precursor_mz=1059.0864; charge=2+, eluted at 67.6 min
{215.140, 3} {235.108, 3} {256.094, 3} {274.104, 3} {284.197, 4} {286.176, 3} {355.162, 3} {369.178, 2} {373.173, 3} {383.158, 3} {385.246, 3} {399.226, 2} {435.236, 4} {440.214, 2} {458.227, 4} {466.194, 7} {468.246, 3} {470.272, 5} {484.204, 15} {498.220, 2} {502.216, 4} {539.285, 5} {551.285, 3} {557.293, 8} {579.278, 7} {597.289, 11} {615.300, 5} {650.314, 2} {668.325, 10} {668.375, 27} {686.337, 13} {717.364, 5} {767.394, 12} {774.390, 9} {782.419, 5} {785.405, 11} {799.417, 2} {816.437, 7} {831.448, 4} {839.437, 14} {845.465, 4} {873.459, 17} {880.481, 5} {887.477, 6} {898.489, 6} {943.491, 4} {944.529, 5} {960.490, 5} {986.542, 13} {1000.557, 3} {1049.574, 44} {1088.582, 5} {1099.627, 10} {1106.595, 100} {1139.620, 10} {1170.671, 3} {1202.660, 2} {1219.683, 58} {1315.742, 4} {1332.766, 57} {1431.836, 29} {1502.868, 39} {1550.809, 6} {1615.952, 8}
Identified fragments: 215.140 = internal TI, 256.094 = internal GDT-18, 274.104 = internal GDT, 284.197 = internal IAV, 286.176 = internal TIA, 373.173 = internal VGDT, 383.158 = b(4)-18, 385.246 = internal TIAV, 435.236 = internal PTHV, 470.272 = y(4), 484.204 = b(5)-18, 502.216 = b(5), 597.289 = b(6)-18, 615.300 = b(6), 668.325 = b(7)-18, 668.375 = y(6), 686.337 = b(7), 767.394 = b(8)-18, 782.419 = y(7), 785.405 = b(8), 839.437 = y(8), 880.481 = b(9)-18, 898.489 = b(9), 1049.574 = y(10), 1088.582 = y(11)-18, 1106.595 = y(11), 1202.660 = y(12)-17, 1219.683 = y(12), 1315.742 = y(13)-17, 1332.766 = y(13), 1431.836 = y(14), 1502.868 = y(15), 1615.952 = y(16)
Candidate: EVGDTIAVILGPLGNPTHVSK [confident, 99%]
Precursor mass error: +2.6 ppm
Explained intensity: 76%
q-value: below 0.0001
Observed mass: 2116.158 Da

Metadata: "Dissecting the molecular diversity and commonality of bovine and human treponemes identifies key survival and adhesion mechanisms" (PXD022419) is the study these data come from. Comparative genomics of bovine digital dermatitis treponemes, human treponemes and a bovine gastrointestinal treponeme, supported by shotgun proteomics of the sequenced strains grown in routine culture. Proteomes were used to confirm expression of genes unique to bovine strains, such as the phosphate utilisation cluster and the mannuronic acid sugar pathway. Conditions of this sample: organism: Treponema phagedenis; material: cell pellet. For digestion, trypsin was used. The measurements were made on Q Exactive.